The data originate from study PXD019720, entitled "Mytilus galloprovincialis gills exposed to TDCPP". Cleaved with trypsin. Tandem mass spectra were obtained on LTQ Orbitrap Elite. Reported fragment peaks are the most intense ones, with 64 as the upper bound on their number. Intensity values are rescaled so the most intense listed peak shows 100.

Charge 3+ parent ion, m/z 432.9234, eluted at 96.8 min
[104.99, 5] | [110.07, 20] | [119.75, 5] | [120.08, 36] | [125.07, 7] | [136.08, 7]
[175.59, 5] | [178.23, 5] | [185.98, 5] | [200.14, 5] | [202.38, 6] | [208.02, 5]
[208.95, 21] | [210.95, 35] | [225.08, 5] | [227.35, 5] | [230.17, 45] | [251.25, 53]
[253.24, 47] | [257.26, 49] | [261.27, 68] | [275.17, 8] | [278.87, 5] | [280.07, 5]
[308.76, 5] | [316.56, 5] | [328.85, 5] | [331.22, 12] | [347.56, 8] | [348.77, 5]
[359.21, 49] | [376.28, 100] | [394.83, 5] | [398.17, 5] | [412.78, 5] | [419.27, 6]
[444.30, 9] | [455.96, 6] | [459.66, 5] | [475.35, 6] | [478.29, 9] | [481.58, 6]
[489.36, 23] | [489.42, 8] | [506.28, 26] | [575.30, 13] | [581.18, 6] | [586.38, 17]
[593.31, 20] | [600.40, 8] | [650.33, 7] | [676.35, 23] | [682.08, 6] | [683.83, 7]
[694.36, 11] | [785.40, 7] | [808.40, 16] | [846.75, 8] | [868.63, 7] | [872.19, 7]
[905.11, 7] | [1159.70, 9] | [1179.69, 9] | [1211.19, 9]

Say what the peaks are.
{"immonium F": 120.08, "cleaved tag": 230.17, "a1": 331.22, "b1": 359.21, "y1": 376.28, "a2": 478.29, "y2": 489.36, "b2": 506.28, "b3-18": 575.30, "y3-17": 586.38, "b3": 593.31, "b4-18": 676.35, "b4": 694.36, "b5": 808.40}

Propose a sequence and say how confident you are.
#1 (tmt)-EFSTNIK(tmt) (0.98)

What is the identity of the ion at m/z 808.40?
Ion: b5. m/z: 808.40. Corresponds to the first 5 residues (EFSTN), charge 1+.

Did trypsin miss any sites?
The peptide contains none.

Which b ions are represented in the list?
b1, b2, b3, b4 and b5.